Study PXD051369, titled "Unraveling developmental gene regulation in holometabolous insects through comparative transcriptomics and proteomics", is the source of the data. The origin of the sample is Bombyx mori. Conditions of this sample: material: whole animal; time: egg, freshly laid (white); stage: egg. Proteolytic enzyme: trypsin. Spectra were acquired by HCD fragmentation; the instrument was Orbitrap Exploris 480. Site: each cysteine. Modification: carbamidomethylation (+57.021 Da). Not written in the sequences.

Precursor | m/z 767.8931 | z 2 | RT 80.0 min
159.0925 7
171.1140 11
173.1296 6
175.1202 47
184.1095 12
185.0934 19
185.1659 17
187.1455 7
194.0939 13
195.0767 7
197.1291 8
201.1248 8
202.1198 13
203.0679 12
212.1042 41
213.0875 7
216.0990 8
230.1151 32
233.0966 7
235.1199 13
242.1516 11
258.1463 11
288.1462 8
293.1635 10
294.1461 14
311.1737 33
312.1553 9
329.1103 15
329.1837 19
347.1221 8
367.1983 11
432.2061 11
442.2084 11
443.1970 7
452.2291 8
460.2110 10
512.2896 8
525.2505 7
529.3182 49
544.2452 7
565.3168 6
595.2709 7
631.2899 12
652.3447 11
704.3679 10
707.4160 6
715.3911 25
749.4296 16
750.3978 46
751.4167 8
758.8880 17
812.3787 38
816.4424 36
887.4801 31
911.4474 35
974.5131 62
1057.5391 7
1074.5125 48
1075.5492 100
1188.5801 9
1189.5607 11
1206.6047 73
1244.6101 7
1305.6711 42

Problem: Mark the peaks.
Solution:
m/z 175.1202: y(1) +R
m/z 529.3182: y(5)
m/z 715.3911: y(6) +W
m/z 816.4424: y(7) +T
m/z 887.4801: y(8) +A
m/z 974.5131: y(9) +S
m/z 1206.6047: y(11) +MT
m/z 1305.6711: y(12) +V
m/z 230.1151: b(2) +QT
m/z 329.1837: b(3) +V
m/z 512.2896: y(5)-NH3
m/z 212.1042: b(2)-H2O
m/z 213.0875: b(2)-NH3
m/z 311.1737: b(3)-H2O
m/z 312.1553: b(3)-NH3
m/z 443.1970: b(4)-NH3
m/z 544.2452: b(5)-NH3
m/z 202.1198: a(2)
m/z 758.8880: precursor-H2O²⁺
m/z 173.1296: int TV-CO
m/z 201.1248: int TV
m/z 233.0966: int MT
m/z 258.1463: int TGV
m/z 442.2084: int WPTG
m/z 159.0925: imm(W)

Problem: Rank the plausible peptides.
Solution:
#1 QTVMTSATWPTGVR - confident, 99%

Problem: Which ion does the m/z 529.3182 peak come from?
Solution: m/z 529.3182 is y(5): the last 5 residues (PTGVR), charge 1+.

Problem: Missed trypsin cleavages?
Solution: The peptide contains none.

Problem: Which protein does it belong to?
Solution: RNA helicase (101735665, A0A8R2AQP5), residues 425 to 438.